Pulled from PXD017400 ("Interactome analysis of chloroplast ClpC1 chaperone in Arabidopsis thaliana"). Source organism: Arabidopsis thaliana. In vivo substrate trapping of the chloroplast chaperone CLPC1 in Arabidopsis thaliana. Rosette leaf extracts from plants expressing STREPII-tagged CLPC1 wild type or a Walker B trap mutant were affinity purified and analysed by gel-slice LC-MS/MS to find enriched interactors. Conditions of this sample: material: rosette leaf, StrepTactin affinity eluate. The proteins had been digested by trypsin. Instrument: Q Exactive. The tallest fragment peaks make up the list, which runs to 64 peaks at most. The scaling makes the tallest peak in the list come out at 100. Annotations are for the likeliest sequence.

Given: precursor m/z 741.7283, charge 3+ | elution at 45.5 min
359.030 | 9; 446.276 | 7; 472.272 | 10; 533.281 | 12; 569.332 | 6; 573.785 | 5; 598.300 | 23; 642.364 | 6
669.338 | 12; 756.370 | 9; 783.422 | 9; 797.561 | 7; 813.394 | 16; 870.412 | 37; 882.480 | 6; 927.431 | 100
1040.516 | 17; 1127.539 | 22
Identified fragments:
y4	598.300
y5	669.338
y6	756.370
y7	813.394
y8	870.412
y9	927.431
y10	1040.516
y11	1127.539
b6	569.332
b8	783.422
Candidate: AILDGVDVLSLSLGGGSAPYYR (high, 90%)
PTMs: none; Theoretical neutral mass: 2222.1583 Da; Error: +2.1 ppm